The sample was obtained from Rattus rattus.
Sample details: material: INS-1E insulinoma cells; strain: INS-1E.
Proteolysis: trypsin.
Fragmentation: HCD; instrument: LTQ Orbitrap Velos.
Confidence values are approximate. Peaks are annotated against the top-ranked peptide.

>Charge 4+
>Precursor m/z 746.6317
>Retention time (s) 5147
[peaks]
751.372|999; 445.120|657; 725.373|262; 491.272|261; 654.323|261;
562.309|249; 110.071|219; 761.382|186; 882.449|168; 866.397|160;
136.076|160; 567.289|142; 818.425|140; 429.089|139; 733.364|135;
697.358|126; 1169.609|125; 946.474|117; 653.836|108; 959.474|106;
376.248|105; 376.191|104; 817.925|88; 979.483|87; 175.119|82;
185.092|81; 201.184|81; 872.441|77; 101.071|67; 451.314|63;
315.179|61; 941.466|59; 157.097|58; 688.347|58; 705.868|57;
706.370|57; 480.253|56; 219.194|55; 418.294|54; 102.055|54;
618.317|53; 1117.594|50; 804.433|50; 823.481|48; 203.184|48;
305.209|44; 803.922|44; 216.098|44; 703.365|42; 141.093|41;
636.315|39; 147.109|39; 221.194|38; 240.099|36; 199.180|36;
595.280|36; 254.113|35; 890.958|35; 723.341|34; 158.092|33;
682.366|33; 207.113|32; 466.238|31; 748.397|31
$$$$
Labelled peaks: 175.119 [y1 +R], 480.253 [y4 +FTG], 567.289 [y5 +S], 654.323 [y6 +S], 751.372 [y7 +P], 376.191 [y7^2+], 866.397 [y8 +D], 979.483 [y9 +L], 376.248 [b1 +(+304.21)-A], 491.272 [b2 +D], 562.309 [b3 +A], 725.373 [b4 +Y], 872.441 [b5 +F], 959.474 [b6 +S], 1169.609 [b8 +PI], 653.836 [b9^2+ +H], 697.358 [b10^2+ +S], 761.382 [b11^2+ +Q], 817.925 [b12^2+ +L], 882.449 [b13^2+ +E], 946.474 [b14^2+ +Q], 158.092 [y1-NH3], 315.179 [y3-H2O], 636.315 [y6-H2O], 733.364 [y7-H2O], 941.466 [b6-H2O], 688.347 [b10-H2O^2+], 157.097 [int. SP-CO], 185.092 [int. SP], 216.098 [int. SQ], 466.238 [int. IHSQ], 101.071 [imm. Q], 102.055 [imm. E], 110.071 [imm. H], 136.076 [imm. Y], 305.209 [intact tag], 818.425 [b12^2+ iso1]
Top hit: (+304.21)-ADAYFSPIHSQLEQLLDPSSFTGR [almost certain, 99%]
Modifications: an iTRAQ 8-plex tag on the N-terminus; Intensity explained: 73%; From protein: Adenylosuccinate lyase (Adsl, A6HSY1); Position in protein: 429-452; Neutral mass: 2982.498 Da